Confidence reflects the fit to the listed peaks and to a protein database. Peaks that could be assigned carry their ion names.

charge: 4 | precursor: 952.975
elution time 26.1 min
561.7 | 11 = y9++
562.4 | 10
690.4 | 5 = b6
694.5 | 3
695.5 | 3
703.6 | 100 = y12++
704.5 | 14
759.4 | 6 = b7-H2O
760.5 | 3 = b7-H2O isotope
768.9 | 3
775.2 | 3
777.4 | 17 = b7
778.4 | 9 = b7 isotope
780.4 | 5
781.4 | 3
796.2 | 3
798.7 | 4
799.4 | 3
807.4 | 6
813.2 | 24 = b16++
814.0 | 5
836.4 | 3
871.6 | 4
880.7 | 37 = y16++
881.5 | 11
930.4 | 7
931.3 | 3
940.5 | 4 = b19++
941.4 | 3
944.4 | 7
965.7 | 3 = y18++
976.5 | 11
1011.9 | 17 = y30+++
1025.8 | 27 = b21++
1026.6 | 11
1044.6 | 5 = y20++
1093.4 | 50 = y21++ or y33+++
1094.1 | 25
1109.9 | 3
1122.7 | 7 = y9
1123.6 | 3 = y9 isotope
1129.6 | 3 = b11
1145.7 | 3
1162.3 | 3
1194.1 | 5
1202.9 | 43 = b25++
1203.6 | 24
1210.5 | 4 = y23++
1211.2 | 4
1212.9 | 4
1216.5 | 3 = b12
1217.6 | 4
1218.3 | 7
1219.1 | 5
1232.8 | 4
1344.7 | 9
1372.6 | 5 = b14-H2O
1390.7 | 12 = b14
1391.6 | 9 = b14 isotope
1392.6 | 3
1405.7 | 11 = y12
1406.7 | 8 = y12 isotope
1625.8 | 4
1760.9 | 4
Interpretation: (+229.16)-AGSSASSPPSASSSPHPSAAVPAADPADSASGSSNK(+229.16)R
Reliability: highly likely
Mods: a TMT 6/10/11-plex tag on the N-terminus and a TMT 6/10/11-plex tag on K36
Elemental formula: C151[13C]8H256N46[15N]2O60
Explained intensity: 65%
Cleavages seen: 11 of 36
Taxon: Homo sapiens
Order not shown by the fragments: A1-S6, P8-A11, P15-H16, S18-A19, A20-V21, P22-D25, P26-D28, S29-R37

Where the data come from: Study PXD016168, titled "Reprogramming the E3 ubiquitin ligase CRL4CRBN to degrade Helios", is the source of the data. The sample was taken from Homo sapiens. Sample details: run type: fraction series; strain: Jurkat; material: cells; health: T-cell acute lymphoblastic leukemia cell line; time: 4 hours; tmt channels: vehicle (DMSO) x3, ALV1 1 µM, ALV2 1 µM; fraction: 9. The proteins were cleaved with trypsin. These are CID spectra acquired on Orbitrap Fusion Lumos. Fragments were measured at unit resolution, so match them within 0.5 m/z.